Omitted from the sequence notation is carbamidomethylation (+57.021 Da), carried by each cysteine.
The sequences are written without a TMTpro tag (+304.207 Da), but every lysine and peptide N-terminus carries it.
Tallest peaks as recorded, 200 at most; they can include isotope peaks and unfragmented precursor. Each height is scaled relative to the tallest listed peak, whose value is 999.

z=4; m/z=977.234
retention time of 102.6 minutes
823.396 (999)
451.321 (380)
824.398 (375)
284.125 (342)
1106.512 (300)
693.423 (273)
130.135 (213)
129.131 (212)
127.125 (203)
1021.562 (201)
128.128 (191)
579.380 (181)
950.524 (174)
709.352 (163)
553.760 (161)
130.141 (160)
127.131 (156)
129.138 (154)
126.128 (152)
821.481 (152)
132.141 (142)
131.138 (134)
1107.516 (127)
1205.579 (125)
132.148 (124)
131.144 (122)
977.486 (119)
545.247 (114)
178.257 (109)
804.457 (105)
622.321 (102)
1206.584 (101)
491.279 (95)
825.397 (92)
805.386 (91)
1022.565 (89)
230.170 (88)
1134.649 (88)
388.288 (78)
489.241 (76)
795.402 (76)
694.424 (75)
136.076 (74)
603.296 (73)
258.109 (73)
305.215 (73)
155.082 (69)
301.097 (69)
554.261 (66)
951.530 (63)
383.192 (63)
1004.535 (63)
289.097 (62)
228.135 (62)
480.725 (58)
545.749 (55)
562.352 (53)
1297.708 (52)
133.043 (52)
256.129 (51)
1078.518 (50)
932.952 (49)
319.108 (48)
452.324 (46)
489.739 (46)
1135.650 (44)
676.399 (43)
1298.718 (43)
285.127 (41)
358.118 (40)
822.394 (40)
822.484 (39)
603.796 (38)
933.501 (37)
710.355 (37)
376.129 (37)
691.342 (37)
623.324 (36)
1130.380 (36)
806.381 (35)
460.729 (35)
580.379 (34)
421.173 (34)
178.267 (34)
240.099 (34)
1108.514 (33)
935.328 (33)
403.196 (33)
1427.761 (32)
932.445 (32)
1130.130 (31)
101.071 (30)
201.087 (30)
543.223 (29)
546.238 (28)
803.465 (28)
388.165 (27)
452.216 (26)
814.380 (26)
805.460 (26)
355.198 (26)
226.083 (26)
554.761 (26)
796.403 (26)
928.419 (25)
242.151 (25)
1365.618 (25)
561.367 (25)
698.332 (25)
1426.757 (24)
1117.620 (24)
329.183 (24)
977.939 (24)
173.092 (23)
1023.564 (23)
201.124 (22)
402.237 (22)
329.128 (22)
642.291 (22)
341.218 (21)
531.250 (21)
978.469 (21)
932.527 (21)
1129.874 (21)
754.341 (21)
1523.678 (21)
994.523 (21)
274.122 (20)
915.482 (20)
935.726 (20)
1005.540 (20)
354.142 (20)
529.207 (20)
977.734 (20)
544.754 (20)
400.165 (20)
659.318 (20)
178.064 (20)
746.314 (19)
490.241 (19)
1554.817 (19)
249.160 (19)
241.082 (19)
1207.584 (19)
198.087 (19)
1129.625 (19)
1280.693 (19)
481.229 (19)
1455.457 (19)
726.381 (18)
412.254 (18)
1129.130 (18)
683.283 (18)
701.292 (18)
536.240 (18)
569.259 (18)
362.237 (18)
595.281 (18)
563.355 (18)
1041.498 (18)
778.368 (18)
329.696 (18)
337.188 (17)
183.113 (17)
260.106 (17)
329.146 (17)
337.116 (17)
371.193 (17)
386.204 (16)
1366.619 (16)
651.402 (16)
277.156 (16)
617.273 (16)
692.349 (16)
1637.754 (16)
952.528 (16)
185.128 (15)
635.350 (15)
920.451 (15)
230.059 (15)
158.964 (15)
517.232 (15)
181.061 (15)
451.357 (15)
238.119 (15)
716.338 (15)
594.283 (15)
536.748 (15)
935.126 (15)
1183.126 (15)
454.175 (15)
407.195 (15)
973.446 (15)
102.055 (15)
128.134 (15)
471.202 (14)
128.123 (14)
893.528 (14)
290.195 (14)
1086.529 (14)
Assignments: [(451.321, "y1 +K"), (579.380, "y2 +Q"), (290.195, "y2^2"), (693.423, "y3 +N"), (821.481, "y4 +Q"), (950.524, "y5 +E"), (1021.562, "y6 +A"), (1134.649, "y7 +L"), (1297.708, "y8 +Y"), (1426.757, "y9 +E"), (1554.817, "y10 +Q"), (362.237, "b1 +G"), (491.279, "b2 +E"), (622.321, "b3 +M"), (709.352, "b4 +S"), (823.396, "b5 +N"), (920.451, "b6 +P"), (1106.512, "b8 +GE"), (1205.579, "b9 +V"), (1365.618, "b10 +C"), (1523.678, "b12 +SA"), (561.367, "y2-H2O"), (562.352, "y2-NH3"), (676.399, "y3-NH3"), (804.457, "y4-NH3"), (933.501, "y5-NH3"), (1004.535, "y6-NH3"), (1117.620, "y7-NH3"), (1280.693, "y8-NH3"), (691.342, "b4-H2O"), (805.386, "b5-H2O"), (795.402, "a5"), (1078.518, "a8"), (155.082, "int(PG)"), (173.092, "int(AE-CO)"), (183.113, "int(SL-H2O)"), (185.128, "int(AL)"), (201.087, "int(AE)"), (201.124, "int(SL)"), (228.135, "int(LN)"), (240.099, "int(QE-H2O)"), (242.151, "int(LQ)"), (249.160, "int(YL-CO)"), (258.109, "int(QE)"), (260.106, "int(VC)"), (274.122, "int(LC)"), (277.156, "int(YL)"), (284.125, "int(PGE)"), (289.097, "int(CQ)"), (301.097, "int(CSA-H2O)"), (319.108, "int(CSA)"), (329.146, "int(AEQ)"), (329.183, "int(QSL)"), (341.218, "int(LNL)"), (358.118, "int(CQS-H2O)"), (371.193, "int(LQE)"), (376.129, "int(CQS)"), (383.192, "int(PGEV)"), (386.204, "int(SALN)"), (388.165, "int(NLC)"), (412.254, "int(ALNL)"), (421.173, "int(QEY)"), (543.223, "int(PGEVC)"), (101.071, "Q immonium"), (102.055, "E immonium"), (133.043, "C(cam) immonium"), (136.076, "Y immonium"), (305.215, "tag ion"), (126.128, "tag reporter"), (127.125, "tag reporter"), (127.131, "tag reporter"), (128.123, "tag reporter"), (128.128, "tag reporter"), (128.134, "tag reporter"), (129.131, "tag reporter"), (129.138, "tag reporter"), (130.135, "tag reporter"), (130.141, "tag reporter"), (131.138, "tag reporter"), (131.144, "tag reporter"), (132.141, "tag reporter"), (132.148, "tag reporter"), (285.127, "int(PGE) 13C"), (452.324, "y1 13C"), (563.355, "y2-NH3 13C"), (580.379, "y2 13C"), (623.324, "b3 13C"), (692.349, "b4-H2O 13C"), (694.424, "y3 13C"), (710.355, "b4 13C"), (796.403, "a5 13C"), (805.460, "y4-NH3 13C"), (822.484, "y4 13C"), (824.398, "b5 13C"), (825.397, "b5 13C2"), (951.530, "y5 13C"), (952.528, "y5 13C2"), (1005.540, "y6-NH3 13C"), (1022.565, "y6 13C"), (1023.564, "y6 13C2"), (1107.516, "b8 13C"), (1108.514, "b8 13C2"), (1135.650, "y7 13C"), (1206.584, "b9 13C"), (1207.584, "b9 13C2"), (1298.718, "y8 13C"), (1366.619, "b10 13C"), (1427.761, "y9 13C")]
Rank 1: GEMSNPGEVCSALNLCQSLQEYLAEQNQK - confident, 99%
Calculated monoisotopic mass: 3904.8891 Da
Explained intensity: 77%
Bond coverage: 20 of 28
Source protein: Prosaposin (Psap, Q61207)
Residues: 123-151
Organism: Mus musculus
Precursor neutral mass: 3904.907 Da

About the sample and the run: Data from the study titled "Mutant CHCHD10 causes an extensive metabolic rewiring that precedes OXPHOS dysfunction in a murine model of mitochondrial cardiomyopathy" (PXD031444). The sample was prepared from Mus musculus. Experimental condition: material: heart. The protein sample was treated with trypsin for digestion. Fragmentation: HCD; instrument: Orbitrap Fusion Lumos.